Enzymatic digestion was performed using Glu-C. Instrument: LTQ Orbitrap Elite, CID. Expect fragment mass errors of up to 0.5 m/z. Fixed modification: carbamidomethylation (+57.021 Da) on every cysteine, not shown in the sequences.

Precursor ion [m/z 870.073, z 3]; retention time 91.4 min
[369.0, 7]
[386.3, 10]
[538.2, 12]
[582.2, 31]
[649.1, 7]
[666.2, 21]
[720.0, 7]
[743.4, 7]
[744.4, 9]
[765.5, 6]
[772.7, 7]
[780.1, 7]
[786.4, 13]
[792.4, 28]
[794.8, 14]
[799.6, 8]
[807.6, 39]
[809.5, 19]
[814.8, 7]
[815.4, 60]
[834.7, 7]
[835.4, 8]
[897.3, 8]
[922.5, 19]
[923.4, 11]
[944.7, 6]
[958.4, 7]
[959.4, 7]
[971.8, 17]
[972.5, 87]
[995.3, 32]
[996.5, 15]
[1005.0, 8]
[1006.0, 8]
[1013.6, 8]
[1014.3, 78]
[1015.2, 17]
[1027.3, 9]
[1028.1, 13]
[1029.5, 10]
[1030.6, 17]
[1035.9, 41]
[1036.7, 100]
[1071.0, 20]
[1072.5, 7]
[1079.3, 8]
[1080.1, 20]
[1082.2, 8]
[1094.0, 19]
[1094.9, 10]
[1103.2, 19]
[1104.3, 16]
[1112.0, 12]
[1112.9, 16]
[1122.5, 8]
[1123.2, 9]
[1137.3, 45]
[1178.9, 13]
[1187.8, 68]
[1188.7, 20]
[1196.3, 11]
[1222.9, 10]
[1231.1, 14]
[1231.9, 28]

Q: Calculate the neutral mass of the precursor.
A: The calculation (m/z − 1.00728) × 3 returns 2607.197 Da.

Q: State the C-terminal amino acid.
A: Residue: glutamate (E).

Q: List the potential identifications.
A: AQGEPVPVEQVTHLQDDVQSDTSE (0.99)

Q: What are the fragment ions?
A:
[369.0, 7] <b(4)-NH3>
[386.3, 10] <b(4)>
[538.2, 12] <y(5)>
[582.2, 31] <b(6)>
[649.1, 7] <y(6)-NH3>
[666.2, 21] <y(6)>
[720.0, 7] <?>
[743.4, 7] <b(14)^2+>
[744.4, 9] <?>
[765.5, 6] <y(7)>
[772.7, 7] <?>
[780.1, 7] <?>
[786.4, 13] <?>
[792.4, 28] <?>
[794.8, 14] <?>
[799.6, 8] <?>
[807.6, 39] <b(15)^2+>
[809.5, 19] <?>
[814.8, 7] <?>
[815.4, 60] <?>
[834.7, 7] <?>
[835.4, 8] <?>
[897.3, 8] <?>
[922.5, 19] <b(17)^2+>
[923.4, 11] <?>
[944.7, 6] <?>
[958.4, 7] <?>
[959.4, 7] <?>
[971.8, 17] <?>
[972.5, 87] <b(18)^2+>
[995.3, 32] <y(9)>
[996.5, 15] <y(9) M+1>
[1005.0, 8] <y(18)-H2O^2+>
[1006.0, 8] <?>
[1013.6, 8] <?>
[1014.3, 78] <y(18)^2+>
[1015.2, 17] <?>
[1027.3, 9] <?>
[1028.1, 13] <?>
[1029.5, 10] <?>
[1030.6, 17] <?>
[1035.9, 41] <b(19)^2+>
[1036.7, 100] <?>
[1071.0, 20] <?>
[1072.5, 7] <?>
[1079.3, 8] <?>
[1080.1, 20] <?>
[1082.2, 8] <?>
[1094.0, 19] <?>
[1094.9, 10] <?>
[1103.2, 19] <?>
[1104.3, 16] <?>
[1112.0, 12] <y(20)^2+>
[1112.9, 16] <?>
[1122.5, 8] <?>
[1123.2, 9] <y(10)>
[1137.3, 45] <b(21)^2+>
[1178.9, 13] <?>
[1187.8, 68] <b(22)^2+>
[1188.7, 20] <?>
[1196.3, 11] <?>
[1222.9, 10] <?>
[1231.1, 14] <b(23)^2+>
[1231.9, 28] <?>

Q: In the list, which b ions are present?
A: b4, b6, b14, b15, b17, b18, b19, b21, b22 and b23.